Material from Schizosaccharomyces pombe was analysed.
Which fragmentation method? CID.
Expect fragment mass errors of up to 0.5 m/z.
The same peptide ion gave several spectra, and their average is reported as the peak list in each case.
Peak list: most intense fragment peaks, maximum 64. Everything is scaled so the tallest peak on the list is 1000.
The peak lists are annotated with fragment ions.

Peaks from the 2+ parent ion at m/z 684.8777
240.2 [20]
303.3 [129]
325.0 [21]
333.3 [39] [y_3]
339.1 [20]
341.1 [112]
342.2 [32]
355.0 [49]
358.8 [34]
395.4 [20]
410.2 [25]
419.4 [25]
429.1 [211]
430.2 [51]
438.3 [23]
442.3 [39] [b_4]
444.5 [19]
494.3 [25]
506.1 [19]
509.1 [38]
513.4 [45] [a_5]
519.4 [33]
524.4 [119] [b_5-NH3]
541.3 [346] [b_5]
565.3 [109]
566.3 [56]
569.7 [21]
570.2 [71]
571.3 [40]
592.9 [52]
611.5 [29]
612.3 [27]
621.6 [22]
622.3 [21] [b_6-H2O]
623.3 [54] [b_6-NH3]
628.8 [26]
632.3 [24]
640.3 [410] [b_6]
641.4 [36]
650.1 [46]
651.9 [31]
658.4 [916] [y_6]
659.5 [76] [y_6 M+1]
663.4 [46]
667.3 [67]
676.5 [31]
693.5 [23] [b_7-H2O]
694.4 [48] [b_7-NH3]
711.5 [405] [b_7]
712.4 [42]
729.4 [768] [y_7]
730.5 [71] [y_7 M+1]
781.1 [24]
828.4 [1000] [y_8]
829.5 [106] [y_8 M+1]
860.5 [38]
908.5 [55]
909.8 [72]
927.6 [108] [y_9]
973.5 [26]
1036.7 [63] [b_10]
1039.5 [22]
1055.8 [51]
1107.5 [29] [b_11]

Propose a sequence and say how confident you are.
AIEQVVAPEVASR (prob. 99%)